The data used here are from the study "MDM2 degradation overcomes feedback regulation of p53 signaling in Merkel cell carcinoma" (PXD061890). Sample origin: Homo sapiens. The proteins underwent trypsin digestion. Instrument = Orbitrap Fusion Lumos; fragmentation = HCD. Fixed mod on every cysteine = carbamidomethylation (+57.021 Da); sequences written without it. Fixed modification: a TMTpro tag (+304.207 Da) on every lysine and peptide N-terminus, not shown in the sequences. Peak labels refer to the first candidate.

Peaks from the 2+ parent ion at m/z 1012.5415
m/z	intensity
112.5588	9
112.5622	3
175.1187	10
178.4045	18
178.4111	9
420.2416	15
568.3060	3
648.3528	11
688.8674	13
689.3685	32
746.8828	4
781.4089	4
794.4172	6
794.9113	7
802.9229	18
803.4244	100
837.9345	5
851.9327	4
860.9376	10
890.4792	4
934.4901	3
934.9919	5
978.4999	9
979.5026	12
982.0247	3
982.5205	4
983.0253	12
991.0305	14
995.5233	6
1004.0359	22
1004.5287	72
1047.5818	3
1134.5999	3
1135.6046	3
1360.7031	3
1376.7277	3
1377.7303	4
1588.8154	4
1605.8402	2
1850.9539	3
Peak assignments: p-NH3++ = 1004.0359 | y13++ = 802.9229 | b1+ = 420.2416 | y11++ = 688.8674 | b3+ = 648.3528 | y1+ = 175.1187 | y8+ = 978.4999 | y13-NH3++ = 794.4172 | b5+ = 890.4792 | y9+ M+1 = 1135.6046 | y9+ = 1134.5999 | y11+ = 1376.7277
Possible identities:
#1 N[Deamidated]LDIERPTYTNLNR [75%]
Neutral mass: 2023.068 Da